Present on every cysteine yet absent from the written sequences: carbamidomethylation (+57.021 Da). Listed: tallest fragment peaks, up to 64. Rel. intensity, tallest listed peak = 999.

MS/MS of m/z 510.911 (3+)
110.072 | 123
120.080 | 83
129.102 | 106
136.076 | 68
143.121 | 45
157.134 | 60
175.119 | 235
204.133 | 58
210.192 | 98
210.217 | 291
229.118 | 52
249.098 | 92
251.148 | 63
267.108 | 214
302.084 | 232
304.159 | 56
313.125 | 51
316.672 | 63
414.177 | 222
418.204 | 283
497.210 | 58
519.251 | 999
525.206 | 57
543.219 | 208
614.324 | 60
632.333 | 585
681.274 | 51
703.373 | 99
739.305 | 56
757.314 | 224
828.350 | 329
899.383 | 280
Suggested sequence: EHFEVDAALTNER
P(correct): 0.99
Cleavages seen: 10 of 12; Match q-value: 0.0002; Observed mass: 1529.711 Da; Order taken from the database: E1-H2, V5-D6
Peak annotations:
H immonium	110.072
F immonium	120.080
y1	175.119
int(EV)	229.118
b2-H2O	249.098
b2	267.108
y2	304.159
y5^2+	316.672
b3	414.177
y3	418.204
y4	519.251
b4-H2O	525.206
b4	543.219
y5-H2O	614.324
y5	632.333
y6	703.373
b6-H2O	739.305
b6	757.314
b7	828.350
b8	899.383

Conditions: The sample was obtained from Arabidopsis thaliana. Conditions of this sample: strain: Columbia-0; genotype: wild type. The peptides result from digestion with trypsin. Fragmentation by HCD; spectra measured on Q Exactive HF.